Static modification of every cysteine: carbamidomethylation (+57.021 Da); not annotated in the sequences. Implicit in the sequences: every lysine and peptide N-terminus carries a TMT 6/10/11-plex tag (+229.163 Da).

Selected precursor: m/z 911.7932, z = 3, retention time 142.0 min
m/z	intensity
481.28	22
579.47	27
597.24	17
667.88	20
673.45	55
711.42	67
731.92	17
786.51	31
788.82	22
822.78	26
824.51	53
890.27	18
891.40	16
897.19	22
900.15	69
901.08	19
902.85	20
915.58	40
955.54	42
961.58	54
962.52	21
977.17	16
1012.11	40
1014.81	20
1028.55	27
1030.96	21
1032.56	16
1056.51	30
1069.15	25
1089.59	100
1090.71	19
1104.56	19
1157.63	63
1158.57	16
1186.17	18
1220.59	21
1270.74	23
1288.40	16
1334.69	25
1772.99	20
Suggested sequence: SQLDLELEIENMGAHLNAYTSR
Estimated confidence: secure
Error: -2.4 ppm
Matched intensity: 76%
Bonds covered: 16 of 21
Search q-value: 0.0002
Species: Homo sapiens
Order not shown by the fragments: S1-D4, T20-R22
What each peak is: {"481.28": "y8²⁺", "579.47": "b8²⁺ or y5-H2O", "597.24": "y5", "667.88": "y12²⁺", "673.45": "b4", "711.42": "y6", "786.51": "b5", "788.82": "y14²⁺", "824.51": "y7", "915.58": "b6", "955.54": "b15²⁺", "961.58": "y8", "962.52": "y8+i", "1012.11": "b16²⁺", "1028.55": "b7", "1030.96": "y18²⁺", "1032.56": "y9", "1069.15": "b17²⁺", "1089.59": "y10", "1090.71": "y10+i", "1104.56": "b18²⁺", "1157.63": "b8", "1158.57": "b8+i", "1186.17": "b19²⁺", "1220.59": "y11", "1270.74": "b9", "1334.69": "y12", "1772.99": "b14"}

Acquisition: Organism: Homo sapiens. Peptides were produced with trypsin as the protease. The instrument was Orbitrap Fusion Lumos, and the fragmentation method was CID. Fragments were measured at unit resolution, so match them within 0.5 m/z.